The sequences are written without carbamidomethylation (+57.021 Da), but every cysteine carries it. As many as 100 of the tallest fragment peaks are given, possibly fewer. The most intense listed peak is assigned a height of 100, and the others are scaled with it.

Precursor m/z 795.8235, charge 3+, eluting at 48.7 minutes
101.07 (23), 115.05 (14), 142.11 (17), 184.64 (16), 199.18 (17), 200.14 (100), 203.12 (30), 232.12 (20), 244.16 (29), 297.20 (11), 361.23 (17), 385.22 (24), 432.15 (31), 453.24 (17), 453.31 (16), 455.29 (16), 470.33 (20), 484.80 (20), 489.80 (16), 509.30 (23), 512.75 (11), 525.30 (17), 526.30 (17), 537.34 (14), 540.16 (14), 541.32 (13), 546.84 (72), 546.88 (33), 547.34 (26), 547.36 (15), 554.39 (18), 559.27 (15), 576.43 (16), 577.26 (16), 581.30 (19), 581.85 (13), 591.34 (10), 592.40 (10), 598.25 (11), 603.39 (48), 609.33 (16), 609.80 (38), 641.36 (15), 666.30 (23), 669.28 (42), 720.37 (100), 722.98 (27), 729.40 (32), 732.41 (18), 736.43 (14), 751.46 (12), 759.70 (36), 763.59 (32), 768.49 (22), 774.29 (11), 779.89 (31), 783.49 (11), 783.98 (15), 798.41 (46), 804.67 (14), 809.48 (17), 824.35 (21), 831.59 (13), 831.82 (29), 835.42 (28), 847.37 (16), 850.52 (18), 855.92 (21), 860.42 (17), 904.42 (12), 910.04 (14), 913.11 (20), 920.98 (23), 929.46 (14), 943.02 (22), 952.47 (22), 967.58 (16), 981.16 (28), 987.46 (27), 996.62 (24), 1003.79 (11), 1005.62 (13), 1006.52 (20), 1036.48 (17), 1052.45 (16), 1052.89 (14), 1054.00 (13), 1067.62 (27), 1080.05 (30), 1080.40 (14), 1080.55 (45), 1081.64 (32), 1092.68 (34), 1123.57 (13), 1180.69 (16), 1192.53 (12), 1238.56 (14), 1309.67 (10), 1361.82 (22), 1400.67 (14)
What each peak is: 244.16 (y2); 470.33 (y4); 1092.68 (y10); 546.84 (y10^2); 603.39 (y11^2); 1361.82 (y13); 455.29 (b4); 768.49 (b7); 967.58 (b9); 1081.64 (b11); 541.32 (b11^2); 1180.69 (b12); 809.48 (b16^2); 453.31 (y4-NH3); 489.80 (y9-NH3^2); 537.34 (b5-NH3); 751.46 (b7-NH3); 581.85 (b12-H2O^2); 199.18 (a2); 101.07 (immonium Q)
What it could be:
1) LLGK(+43.01)VTIAQGGVLPNIQAVLLPK, 25%
2) (+43.01)-LLGKVTIAQGGVLPNIQAVLLPK, 5%
Precursor neutral mass: 2384.449 Da

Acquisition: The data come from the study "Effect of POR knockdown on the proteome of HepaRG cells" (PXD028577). Sample from Homo sapiens. Sample details: strain: HepaRG; material: differentiated HepaRG cells. The proteins were cleaved with trypsin. These spectra were measured on 6550 iFunnel Q-TOF LC/MS.